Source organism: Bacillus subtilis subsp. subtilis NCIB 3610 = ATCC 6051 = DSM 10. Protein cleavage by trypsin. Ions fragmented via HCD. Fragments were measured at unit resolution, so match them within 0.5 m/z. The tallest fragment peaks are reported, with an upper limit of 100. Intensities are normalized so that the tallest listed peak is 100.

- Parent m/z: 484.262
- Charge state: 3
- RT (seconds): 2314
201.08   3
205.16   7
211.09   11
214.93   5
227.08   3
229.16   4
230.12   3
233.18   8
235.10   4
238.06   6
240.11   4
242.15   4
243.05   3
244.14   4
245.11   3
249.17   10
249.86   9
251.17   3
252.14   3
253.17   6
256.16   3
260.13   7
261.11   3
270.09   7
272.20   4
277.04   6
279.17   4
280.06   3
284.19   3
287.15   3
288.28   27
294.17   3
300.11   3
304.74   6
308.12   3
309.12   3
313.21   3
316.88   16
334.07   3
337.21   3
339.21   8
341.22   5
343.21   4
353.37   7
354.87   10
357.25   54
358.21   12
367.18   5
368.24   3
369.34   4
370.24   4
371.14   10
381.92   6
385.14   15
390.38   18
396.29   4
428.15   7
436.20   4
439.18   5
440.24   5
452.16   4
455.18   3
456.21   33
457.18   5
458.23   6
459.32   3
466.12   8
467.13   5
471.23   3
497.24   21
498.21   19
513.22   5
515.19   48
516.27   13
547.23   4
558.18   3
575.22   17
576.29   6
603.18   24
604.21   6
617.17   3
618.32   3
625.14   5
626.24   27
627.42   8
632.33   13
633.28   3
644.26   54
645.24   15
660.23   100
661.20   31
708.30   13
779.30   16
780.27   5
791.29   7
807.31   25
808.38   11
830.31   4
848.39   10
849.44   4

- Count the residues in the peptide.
  It has 13 residues.

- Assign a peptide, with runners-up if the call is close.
  IRDAFGFEGTPIK - very high

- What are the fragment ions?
  660.23: b6 | 644.26: y6 | 357.25: y3 | 515.19: y5 | 456.21: b4 | 661.20: b6 iso1 | 626.24: y6-H2O | 807.31: b7 | 603.18: b5 | 497.24: b9++ or y5-H2O | 575.22: a5 | 645.24: y6 iso1 | 385.14: b3 | 516.27: y5 iso1 | 358.21: y3 iso1 | 808.38: b7 iso1 | 848.39: y8 | 627.42: y6-H2O iso1 | 791.29: y7 | 260.13: y2 | 270.09: b2 | 604.21: b5 iso1 | 458.23: y4 | 457.18: b4 iso1 | 849.44: y8 iso1

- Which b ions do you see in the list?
  b2, b3, b4, b5, b6 and b7.

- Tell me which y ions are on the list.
  y2, y3, y4, y5, y6, y7 and y8.

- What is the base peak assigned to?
  At m/z 660.23: b6, corresponding to the first 6 residues (IRDAFG), charge 1+.